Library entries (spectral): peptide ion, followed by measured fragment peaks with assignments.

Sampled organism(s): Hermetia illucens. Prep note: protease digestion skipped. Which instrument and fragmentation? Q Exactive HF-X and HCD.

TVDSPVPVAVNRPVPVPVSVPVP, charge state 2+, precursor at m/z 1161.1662
169.10 [7]
169.13 [60]
173.13 [10] <a2>
182.08 [7]
183.15 [10]
195.09 [6]
197.13 [100] <y2-H2O>
201.12 [12] <b2>
211.14 [14]
215.14 [6] <y2>
266.15 [10] <internal-SPV-H2O>
268.17 [10] <internal-PVA>
283.13 [7]
284.16 [12] <internal-SPV>
296.20 [9] <internal-VPV>
312.19 [33] <y3>
316.15 [6] <b3>
322.19 [13]
324.23 [5]
365.22 [14]
383.23 [9] <internal-VPVS>
393.25 [9] <y4-H2O>
399.19 [6] <internal-VDSP>
403.18 [13] <b4>
411.26 [6] <y4>
482.22 [11] <b5-H2O>
500.24 [15] <b5>
561.34 [6]
571.31 [6] <a6>
576.26 [8]
579.35 [6] <y6-H2O>
581.29 [14] <b6-H2O>
599.30 [18] <b6>
647.88 [6]
668.32 [22]
693.38 [9]
694.41 [6] <y7>
703.84 [6]
710.87 [7]
724.87 [9]
760.39 [14]
795.90 [11]
1029.62 [13]
1084.54 [6]
1225.74 [10] <y12-NH3>
1235.67 [6] <b12>
1312.77 [9]
1356.80 [7] <y13>
1383.85 [7]
1393.85 [13]
1411.84 [20]
1431.79 [15] <b14>
1455.87 [6] <y14>
1526.90 [14] <y15>
1579.97 [6]
1590.80 [6]
1599.93 [10] <a16>
1607.97 [16] <y16-H2O>
1627.92 [23] <b16>
1723.03 [49] <y17>
1824.06 [7] <b18>
1911.08 [6] <b19>
1982.15 [28] <a20>
2010.14 [32] <b20>
P(correct): 0.99

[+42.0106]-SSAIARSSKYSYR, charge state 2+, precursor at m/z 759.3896
110.07 [43]
116.07 [8]
126.06 [10]
129.10 [16]
136.08 [12] <immonium Y>
138.06 [16]
144.07 [7]
156.08 [6]
167.06 [15]
168.07 [10]
175.12 [39] <y1>
186.08 [12]
199.07 [9] <b2-H2O>
204.09 [8]
213.12 [10]
216.41 [12]
216.43 [22]
225.04 [6]
225.10 [7]
239.10 [15]
251.15 [6]
269.16 [50]
270.11 [15] <b3-H2O>
276.11 [6]
288.12 [39] <b3>
298.14 [9]
299.06 [37]
316.15 [7]
321.16 [6] <y2-NH3>
338.18 [7] <y2>
355.07 [8]
356.19 [16]
359.03 [18]
385.17 [9]
401.20 [14] <b4>
415.04 [8]
416.04 [11]
443.23 [7]
444.23 [12]
446.19 [6]
472.21 [7]
473.20 [11]
545.27 [10]
599.28 [6]
600.28 [13]
609.26 [7]
610.27 [22]
627.28 [7]
628.27 [25]
632.32 [6]
646.32 [15]
723.35 [8]
729.38 [13]
741.37 [34]
744.39 [19]
750.39 [37] <p-H2O^2>
750.88 [100] <p-NH3^2>
803.40 [6] <y6>
890.44 [16] <y7>
1029.51 [7] <y8-NH3>
1100.55 [17] <y9-NH3>
1315.65 [10]
1343.67 [8] <b12>
1361.68 [6]
P(correct): 0.99

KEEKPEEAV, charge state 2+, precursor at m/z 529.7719
84.05 [16] <immonium E-H2O>
84.08 [100] <immonium K-NH3>
86.10 [25]
87.06 [4]
101.07 [4]
101.11 [4] <a1>
102.06 [7] <immonium E>
110.07 [26]
112.09 [4]
115.09 [6]
116.07 [8]
118.09 [19] <y1>
120.08 [4]
126.06 [4]
127.09 [10]
128.07 [8]
129.07 [7]
129.10 [65]
130.05 [10]
136.08 [7]
147.08 [10]
156.08 [9]
157.13 [6]
158.09 [5]
168.03 [6]
173.09 [4]
175.12 [24]
185.13 [6]
189.12 [14] <y2>
195.11 [5]
199.11 [10]
213.12 [11]
213.16 [7]
215.70 [32]
227.10 [9]
229.13 [6]
230.11 [6]
240.13 [11] <b2-H2O>
244.13 [7]
245.11 [4]
258.15 [4] <b2>
261.16 [4]
282.11 [4]
284.20 [6]
297.05 [4]
300.17 [15]
356.15 [8]
387.19 [6] <b3>
427.19 [8]
448.72 [5]
456.26 [6]
457.24 [7]
462.72 [5] <b8-NH3^2>
471.23 [9] <b8^2>
472.75 [6]
480.24 [4]
512.32 [4]
515.29 [5] <b4>
521.26 [8] <p-NH3^2>
544.26 [11] <y5>
626.32 [4]
684.33 [4]
801.40 [5] <y7>
930.44 [5] <y8>
P(correct): 0.99

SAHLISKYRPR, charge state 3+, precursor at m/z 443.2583
110.07 [79] <immonium H>
112.09 [5] <immonium R-NH3>
129.10 [9]
130.05 [2]
131.08 [28] <a2>
138.07 [5]
159.08 [6] <b2>
175.12 [4] <y1>
199.18 [9]
201.13 [2] <internal-IS>
209.10 [8] <internal-AH>
216.13 [4] <internal-SK>
216.66 [3]
216.70 [10]
216.74 [7]
216.78 [2]
217.41 [2]
217.44 [14]
217.46 [14]
217.49 [3]
223.16 [14] <internal-HL-CO>
227.17 [2]
251.15 [14] <internal-HL>
272.17 [7] <y2>
278.12 [12] <b3-H2O>
286.14 [3]
296.14 [25] <b3>
296.17 [4] <y4^2>
304.90 [3]
322.19 [3] <internal-AHL>
331.36 [2]
346.22 [3]
384.56 [3]
384.89 [8]
390.57 [96] <y9^3>
395.22 [4] <y6-NH3^2>
402.57 [4]
403.73 [20] <y6^2>
409.22 [3] <b4>
414.25 [7] <y10^3>
414.92 [4]
437.58 [5] <p-NH3^3>
451.27 [4] <y7-H2O^2>
451.77 [5] <y7-NH3^2>
460.28 [50] <y7^2>
507.81 [3] <y8-H2O^2>
508.30 [10] <y8-NH3^2>
516.82 [100] <y8^2>
574.30 [4] <y4-NH3>
576.85 [3]
585.35 [20] <y9^2>
591.34 [5] <y4>
746.42 [2]
789.43 [6] <y6-NH3>
806.46 [5] <y6>
P(correct): 0.99

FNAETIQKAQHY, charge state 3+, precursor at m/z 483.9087
101.07 [4] <immonium Q>
102.06 [3] <immonium E>
103.05 [3]
110.07 [27] <immonium H>
116.07 [12]
120.07 [3]
120.08 [100] <immonium F>
120.09 [4]
128.07 [3]
129.10 [21]
130.05 [5]
130.07 [3]
136.08 [14] <immonium Y>
141.10 [3]
142.10 [4]
156.08 [3]
158.09 [5] <internal-NA-CO>
169.13 [5]
170.06 [17]
173.09 [7] <internal-AE-CO>
182.08 [5] <y1>
184.12 [9]
186.09 [6] <internal-NA>
187.11 [4]
187.14 [7] <internal-TI-CO>
188.07 [6]
197.13 [7] <internal-TI-H2O>
201.09 [6] <internal-AE>
201.12 [3]
213.12 [4]
215.08 [3]
215.14 [3] <internal-TI>
217.10 [11]
229.12 [4]
240.14 [3]
245.09 [5] <b2-NH3>
262.12 [7] <b2>
268.17 [3]
269.17 [5]
284.12 [3] <internal-AET-H2O>
302.13 [4] <internal-AET>
303.22 [3]
304.90 [10]
319.14 [10] <y2>
341.67 [3]
363.24 [4]
381.25 [4]
384.19 [4]
405.26 [10]
423.27 [37]
430.17 [3] <y3-NH3>
444.24 [3] <y7^2>
465.24 [3]
466.16 [3]
466.29 [4]
494.76 [3] <y8^2>
518.24 [6] <y4>
594.80 [4] <y10^2>
595.30 [4] <y10^2 13C>
646.33 [5] <y5>
685.50 [5]
757.36 [4] <y6-NH3>
774.39 [4] <y6>
988.52 [4] <y8>
P(correct): 0.99